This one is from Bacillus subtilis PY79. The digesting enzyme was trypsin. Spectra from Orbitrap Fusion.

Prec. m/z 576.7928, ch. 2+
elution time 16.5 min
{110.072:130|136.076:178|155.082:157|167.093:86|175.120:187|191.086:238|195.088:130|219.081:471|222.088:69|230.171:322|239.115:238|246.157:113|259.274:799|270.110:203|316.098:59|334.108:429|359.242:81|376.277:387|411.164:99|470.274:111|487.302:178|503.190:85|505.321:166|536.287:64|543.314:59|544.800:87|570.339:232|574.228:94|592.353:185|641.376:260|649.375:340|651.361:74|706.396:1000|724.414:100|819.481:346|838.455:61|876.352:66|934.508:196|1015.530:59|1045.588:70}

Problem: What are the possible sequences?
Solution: M(+15.99)ADLGGSEK(+229.16)
Estimated probability: 99%
Other contenders: none

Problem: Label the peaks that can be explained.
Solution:
y1 376.277
y2 505.321
y3 592.353
y4 649.375
y5 706.396
y6 819.481
y7 934.508
b2 219.081
b3 334.108
b2-CH4SO 155.082
b3-CH4SO 270.110
b3-H2O 316.098
a2 191.086
tag ion 230.171

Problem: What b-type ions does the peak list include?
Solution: b2 and b3.

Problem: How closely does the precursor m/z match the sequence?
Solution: m/z calculated: 576.7920. Resulting error: +1.3 ppm.